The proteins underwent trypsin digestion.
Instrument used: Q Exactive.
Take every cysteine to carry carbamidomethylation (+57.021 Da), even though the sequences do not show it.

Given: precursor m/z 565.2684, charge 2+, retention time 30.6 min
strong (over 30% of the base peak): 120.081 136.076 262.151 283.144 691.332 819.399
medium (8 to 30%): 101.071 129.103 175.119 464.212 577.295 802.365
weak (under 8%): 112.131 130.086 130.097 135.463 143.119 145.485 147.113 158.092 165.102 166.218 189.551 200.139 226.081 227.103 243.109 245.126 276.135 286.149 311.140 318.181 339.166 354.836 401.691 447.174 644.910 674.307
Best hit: YFQNISDSR, secure, 99%
Mods: none | Elemental formula: C49H72N14O17 | Explained intensity: 85% | Bond coverage: 6 of 8 | Protein: Uncharacterized protein (TPE_1347, S5ZML5) | Stretches of unproven order: Y1-F2, S6-D7
Annotated peaks:
imm Q	101.071
imm F	120.081
imm Y	136.076
y1-NH3	158.092
y1	175.119
internal QN	243.109
y2-NH3	245.126
y2	262.151
internal FQ	276.135
a2	283.144
b2	311.140
y7-NH3²⁺	401.691
y4	464.212
y5	577.295
y6-NH3	674.307
y6	691.332
y7-NH3	802.365
y7	819.399